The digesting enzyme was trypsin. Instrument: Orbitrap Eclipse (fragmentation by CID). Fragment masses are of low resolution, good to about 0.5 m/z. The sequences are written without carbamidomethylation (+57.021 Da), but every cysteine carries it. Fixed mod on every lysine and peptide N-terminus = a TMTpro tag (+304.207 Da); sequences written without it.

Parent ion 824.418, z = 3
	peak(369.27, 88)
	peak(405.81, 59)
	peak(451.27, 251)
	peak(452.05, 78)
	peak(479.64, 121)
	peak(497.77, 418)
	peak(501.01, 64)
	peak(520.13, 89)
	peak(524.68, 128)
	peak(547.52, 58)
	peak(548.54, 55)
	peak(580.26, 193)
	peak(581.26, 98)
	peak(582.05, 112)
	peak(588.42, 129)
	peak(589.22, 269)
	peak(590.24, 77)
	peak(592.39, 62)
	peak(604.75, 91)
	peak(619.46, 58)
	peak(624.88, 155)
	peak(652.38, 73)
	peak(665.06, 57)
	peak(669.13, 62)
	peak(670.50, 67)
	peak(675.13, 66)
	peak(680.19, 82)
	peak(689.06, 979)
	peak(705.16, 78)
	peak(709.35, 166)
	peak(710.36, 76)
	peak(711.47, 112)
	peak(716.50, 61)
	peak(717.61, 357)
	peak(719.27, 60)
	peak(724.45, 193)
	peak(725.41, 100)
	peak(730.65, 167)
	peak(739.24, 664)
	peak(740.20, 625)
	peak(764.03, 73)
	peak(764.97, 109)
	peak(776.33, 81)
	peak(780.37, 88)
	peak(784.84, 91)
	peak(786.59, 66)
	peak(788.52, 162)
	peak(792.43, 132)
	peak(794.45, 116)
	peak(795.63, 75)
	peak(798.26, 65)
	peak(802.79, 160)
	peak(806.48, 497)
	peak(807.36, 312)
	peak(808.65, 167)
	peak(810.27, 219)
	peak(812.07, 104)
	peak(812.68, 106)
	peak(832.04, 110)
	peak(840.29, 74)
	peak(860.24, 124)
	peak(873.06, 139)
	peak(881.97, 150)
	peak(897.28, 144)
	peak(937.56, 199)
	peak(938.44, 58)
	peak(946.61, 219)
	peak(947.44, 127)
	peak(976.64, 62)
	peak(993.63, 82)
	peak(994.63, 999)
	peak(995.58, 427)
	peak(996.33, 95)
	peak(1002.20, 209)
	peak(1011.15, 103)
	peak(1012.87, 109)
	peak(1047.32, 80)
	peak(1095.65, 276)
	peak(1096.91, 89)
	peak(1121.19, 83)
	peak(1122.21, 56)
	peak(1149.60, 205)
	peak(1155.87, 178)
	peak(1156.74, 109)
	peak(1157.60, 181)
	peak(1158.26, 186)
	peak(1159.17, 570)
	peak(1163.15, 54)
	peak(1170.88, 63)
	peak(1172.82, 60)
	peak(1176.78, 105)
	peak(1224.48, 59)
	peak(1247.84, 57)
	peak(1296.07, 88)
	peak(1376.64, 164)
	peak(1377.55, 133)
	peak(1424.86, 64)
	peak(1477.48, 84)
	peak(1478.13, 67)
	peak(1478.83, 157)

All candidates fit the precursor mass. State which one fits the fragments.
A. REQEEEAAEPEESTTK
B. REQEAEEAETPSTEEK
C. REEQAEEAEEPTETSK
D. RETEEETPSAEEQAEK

B

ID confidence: 0.99
Explained peaks: {"405.81": "y(4)++", "451.27": "y(1)", "497.77": "y(6)++", "580.26": "y(2)", "581.26": "y(2) M+1", "689.06": "b(9)++", "709.35": "y(3)", "710.36": "y(3) M+1", "739.24": "b(10)++", "792.43": "y(4)-H2O", "810.27": "y(4)", "873.06": "b(13)-H2O++", "881.97": "b(13)++", "897.28": "y(5)", "937.56": "b(14)-H2O++", "946.61": "b(14)++", "994.63": "y(6)", "995.58": "y(6) M+1", "1011.15": "b(15)++", "1047.32": "b(6)", "1095.65": "y(7)", "1224.48": "y(8)", "1376.64": "b(9)", "1377.55": "b(9) M+1", "1424.86": "y(10)", "1477.48": "b(10)"}